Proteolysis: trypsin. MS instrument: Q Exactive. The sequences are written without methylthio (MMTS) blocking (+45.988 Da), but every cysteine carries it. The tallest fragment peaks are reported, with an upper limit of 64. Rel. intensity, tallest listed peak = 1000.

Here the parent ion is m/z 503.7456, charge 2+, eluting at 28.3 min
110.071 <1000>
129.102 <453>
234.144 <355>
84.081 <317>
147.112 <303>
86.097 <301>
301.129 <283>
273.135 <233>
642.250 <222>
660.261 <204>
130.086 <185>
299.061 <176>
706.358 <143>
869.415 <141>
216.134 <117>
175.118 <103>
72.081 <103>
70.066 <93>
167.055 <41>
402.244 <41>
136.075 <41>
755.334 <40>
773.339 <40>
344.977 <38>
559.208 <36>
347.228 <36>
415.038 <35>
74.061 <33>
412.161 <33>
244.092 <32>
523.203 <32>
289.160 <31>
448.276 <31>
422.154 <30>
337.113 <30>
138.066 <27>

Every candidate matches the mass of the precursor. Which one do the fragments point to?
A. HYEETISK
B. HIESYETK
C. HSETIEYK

A, sequence HYEETISK. The counts of b and y ions that match are 11 for A, 2 for B and 2 for C.

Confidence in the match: near certain, 99%
Explained peaks:
147.11	y1
234.14	y2
347.23	y3
448.28	y4
289.16	y5++
706.36	y6
869.42	y7
301.13	b2
559.21	b4
660.26	b5
773.34	b6
129.10	y1-H2O
130.09	y1-NH3
216.13	y2-H2O
412.16	b3-H2O
642.25	b5-H2O
755.33	b6-H2O
273.14	a2
422.15	int(YEE)
523.20	int(YEET)
74.06	immonium T
84.08	immonium K-NH3
86.10	immonium L/I
110.07	immonium H
136.08	immonium Y